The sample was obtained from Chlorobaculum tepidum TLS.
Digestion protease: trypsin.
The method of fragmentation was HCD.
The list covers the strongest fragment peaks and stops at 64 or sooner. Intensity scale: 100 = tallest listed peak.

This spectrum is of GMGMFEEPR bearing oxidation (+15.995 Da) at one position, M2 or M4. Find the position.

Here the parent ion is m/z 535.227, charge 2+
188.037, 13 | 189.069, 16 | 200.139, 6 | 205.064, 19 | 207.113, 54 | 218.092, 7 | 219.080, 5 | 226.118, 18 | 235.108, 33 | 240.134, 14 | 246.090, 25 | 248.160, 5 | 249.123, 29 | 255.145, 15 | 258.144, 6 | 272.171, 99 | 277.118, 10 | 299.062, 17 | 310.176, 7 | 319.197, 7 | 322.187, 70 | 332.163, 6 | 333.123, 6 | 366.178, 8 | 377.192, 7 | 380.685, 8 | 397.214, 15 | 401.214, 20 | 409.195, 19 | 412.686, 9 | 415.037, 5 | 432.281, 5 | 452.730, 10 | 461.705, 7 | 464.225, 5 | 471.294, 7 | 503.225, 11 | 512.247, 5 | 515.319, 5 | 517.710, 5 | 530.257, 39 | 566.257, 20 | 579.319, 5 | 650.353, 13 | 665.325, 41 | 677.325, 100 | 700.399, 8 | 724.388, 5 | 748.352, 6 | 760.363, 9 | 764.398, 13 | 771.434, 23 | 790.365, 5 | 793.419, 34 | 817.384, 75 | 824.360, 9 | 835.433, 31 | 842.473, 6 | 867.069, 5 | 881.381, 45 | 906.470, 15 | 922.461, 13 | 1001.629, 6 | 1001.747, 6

Evidence: b2 at 189.069, b3 at 246.090 and y7 at 881.381. Fits M4. Does not fit M2. The location is M4: GMGM(ox)FEEPR.

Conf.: 99%
Peak annotations:
272.171,y2
401.214,y3
530.257,y4
677.325,y5
824.360,y6
412.686,y6^2
881.381,y7
189.069,b2
246.090,b3
255.145,y2-17
512.247,y4-18
760.363,y6-64
380.685,y6-64^2
817.384,y7-64
218.092,a3
503.225,precursor-64^2